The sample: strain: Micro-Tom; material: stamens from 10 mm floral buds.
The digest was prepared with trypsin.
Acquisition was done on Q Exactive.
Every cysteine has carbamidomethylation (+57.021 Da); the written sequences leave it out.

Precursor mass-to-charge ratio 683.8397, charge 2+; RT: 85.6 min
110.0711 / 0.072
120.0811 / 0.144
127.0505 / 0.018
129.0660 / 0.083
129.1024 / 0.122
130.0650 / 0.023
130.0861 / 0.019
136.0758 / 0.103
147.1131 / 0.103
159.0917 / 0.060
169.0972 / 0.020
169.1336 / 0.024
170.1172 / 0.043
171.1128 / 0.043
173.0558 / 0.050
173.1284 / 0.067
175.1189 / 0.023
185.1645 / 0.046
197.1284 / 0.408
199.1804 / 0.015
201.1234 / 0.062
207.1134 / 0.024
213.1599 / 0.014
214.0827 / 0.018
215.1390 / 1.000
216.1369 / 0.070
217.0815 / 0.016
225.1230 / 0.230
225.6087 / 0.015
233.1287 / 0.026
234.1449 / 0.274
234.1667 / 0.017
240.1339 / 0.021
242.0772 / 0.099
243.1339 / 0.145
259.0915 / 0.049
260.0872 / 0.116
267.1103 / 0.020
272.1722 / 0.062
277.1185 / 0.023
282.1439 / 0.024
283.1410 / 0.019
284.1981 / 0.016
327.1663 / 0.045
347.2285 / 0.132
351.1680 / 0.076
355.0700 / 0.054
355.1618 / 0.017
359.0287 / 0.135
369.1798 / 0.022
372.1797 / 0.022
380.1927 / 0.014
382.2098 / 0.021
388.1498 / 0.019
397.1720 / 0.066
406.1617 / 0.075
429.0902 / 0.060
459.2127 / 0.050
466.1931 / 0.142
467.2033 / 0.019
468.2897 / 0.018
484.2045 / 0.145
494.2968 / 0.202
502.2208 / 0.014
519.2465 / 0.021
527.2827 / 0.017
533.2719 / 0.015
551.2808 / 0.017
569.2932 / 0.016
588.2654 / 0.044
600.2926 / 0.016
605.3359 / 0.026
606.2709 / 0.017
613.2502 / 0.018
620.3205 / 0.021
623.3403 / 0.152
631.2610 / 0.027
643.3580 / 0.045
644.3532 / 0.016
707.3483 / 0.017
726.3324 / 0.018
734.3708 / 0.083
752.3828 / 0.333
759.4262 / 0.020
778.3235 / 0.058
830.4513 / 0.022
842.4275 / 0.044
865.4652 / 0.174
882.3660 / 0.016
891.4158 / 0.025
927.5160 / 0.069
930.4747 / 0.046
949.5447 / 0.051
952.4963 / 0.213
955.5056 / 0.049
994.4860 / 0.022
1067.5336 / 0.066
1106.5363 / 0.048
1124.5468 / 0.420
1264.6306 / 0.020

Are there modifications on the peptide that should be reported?
No, there is none to report.

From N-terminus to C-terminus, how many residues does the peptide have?
Peptide length = 12 residues.

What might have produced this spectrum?
EIGDSLEEFLSK [high]

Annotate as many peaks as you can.
215.14 a2
1124.55 y10
752.38 y6
234.14 y2
225.12 b2-18
952.50 y8
494.30 y4
865.47 y7
623.34 y5
243.13 b2
484.20 b5-18
120.08 imm(F)
347.23 y3
129.10 y1-18
260.09 int(GDS)
147.11 y1
242.08 int(GDS-18)
734.37 y6-18
406.16 int(EEF)
216.14 y2-18
173.13 int(SL-28)
1067.53 y9
397.17 b4-18
201.12 int(SL)
173.06 int(GD)
259.09 int(EE)
1106.54 y10-18
171.11 int(IG)
282.14 b3-18
277.12 int(EF)
372.18 int(LEE)
519.25 int(LEEF)
388.15 int(EEF-18)
130.09 y1-17
726.33 b7-18

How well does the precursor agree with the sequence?
The m/z should be 683.8405 in theory, so the error is -1.1 ppm.